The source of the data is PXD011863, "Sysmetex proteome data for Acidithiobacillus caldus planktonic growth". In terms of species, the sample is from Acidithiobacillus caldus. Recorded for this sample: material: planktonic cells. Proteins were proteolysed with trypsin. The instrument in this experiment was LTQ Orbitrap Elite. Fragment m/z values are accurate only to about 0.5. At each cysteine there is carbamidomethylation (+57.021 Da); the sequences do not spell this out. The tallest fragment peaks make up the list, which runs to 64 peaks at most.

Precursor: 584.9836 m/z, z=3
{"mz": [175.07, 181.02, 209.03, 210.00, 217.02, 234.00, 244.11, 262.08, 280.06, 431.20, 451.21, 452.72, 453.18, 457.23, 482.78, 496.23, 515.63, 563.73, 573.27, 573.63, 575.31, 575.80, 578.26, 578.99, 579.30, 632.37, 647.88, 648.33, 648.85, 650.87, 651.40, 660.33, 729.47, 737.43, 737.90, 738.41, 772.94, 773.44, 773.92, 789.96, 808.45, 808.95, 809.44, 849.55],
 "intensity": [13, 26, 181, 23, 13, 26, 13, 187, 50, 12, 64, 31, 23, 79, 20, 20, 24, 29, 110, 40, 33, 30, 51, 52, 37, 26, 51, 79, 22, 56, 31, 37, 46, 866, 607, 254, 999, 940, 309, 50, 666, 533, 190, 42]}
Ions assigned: 175.07 (y1), 849.55 (y8), 575.31 (y11++), 632.37 (y12++), 737.43 (y14++), 772.94 (y15++), 808.45 (y16++), 209.03 (b2), 280.06 (b3), 452.72 (b9++), 789.96 (b16++), 578.26 (y5-H2O), 262.08 (b3-H2O), 181.02 (a2)
Call: HAAPLNSGRPGVLHGNR - near certain, 99%
Precursor mass error: -0.1 ppm
Intensity explained: 46%
Protein: Tryptophan synthase beta chain (trpB, A0A1E7YR47)
Species: Acidithiobacillus caldus
Neutral mass: 1751.929 Da
Order not fixed by the main ion series: P4-L5, S7-R9, P10-N16